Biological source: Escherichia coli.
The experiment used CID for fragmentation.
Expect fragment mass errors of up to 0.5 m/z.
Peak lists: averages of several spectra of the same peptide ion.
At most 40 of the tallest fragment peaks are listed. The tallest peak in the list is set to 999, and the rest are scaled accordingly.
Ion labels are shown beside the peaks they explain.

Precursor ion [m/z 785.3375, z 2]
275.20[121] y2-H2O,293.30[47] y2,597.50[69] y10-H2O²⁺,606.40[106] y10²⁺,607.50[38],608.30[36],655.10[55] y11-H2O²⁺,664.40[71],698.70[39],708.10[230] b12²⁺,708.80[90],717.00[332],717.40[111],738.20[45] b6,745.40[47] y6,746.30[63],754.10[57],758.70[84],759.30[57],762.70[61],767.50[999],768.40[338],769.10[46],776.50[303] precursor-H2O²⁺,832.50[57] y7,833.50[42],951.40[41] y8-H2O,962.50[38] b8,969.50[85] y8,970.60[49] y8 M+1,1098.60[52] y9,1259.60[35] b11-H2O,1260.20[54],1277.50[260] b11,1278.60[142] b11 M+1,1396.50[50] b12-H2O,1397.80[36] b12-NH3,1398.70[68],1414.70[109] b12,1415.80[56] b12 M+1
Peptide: NEDIEHSHTVDHH
Probability correct: 99%
Lower-ranked matches: none close
Molecular formula: C64H92N22O25 | Protein match: Multidrug efflux pump subunit AcrB (acrB, P31224) | Taxon: Escherichia coli | Order taken from the database: N1-D3, T9-D11